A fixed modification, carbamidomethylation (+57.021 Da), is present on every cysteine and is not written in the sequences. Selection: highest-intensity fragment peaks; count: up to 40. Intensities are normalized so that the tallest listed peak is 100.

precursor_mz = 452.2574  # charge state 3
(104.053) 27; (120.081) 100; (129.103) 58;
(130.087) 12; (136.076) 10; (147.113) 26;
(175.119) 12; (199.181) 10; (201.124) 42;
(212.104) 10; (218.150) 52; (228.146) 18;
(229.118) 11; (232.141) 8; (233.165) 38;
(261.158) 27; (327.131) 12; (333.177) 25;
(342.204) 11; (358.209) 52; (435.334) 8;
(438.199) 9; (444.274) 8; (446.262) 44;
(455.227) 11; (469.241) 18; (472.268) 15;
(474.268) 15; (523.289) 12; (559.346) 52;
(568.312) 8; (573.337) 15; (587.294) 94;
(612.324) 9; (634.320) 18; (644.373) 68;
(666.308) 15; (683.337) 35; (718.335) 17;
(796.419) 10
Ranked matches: {"DIKPDNILLDAK": "very high"}
Mods: none
Formula: C60H103N15O20
Calculated mass: 1353.7504 Da
Precursor mass error: -0.0 ppm
Cleavages seen: 7 of 11
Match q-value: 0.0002
Measured neutral mass: 1353.750 Da
What each peak is: 147.11 -> y1; 218.15 -> y2; 333.18 -> y3; 446.26 -> y4; 559.35 -> y5; 229.12 -> b2; 683.34 -> b6; 796.42 -> b7; 129.10 -> y1-H2O; 130.09 -> y1-NH3; 666.31 -> b6-NH3; 201.12 -> a2; 327.13 -> PDN internal; 342.20 -> LLD internal; 455.23 -> KPDN internal

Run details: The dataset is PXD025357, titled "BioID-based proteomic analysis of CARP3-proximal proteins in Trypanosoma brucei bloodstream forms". Origin (species): Trypanosoma brucei. Experimental condition: material: cells; time: bloodstream form. The protease here was trypsin. The instrument was Q Exactive. Multiply charged fragments may be listed at their singly charged m/z, since the data were charge-deconvoluted.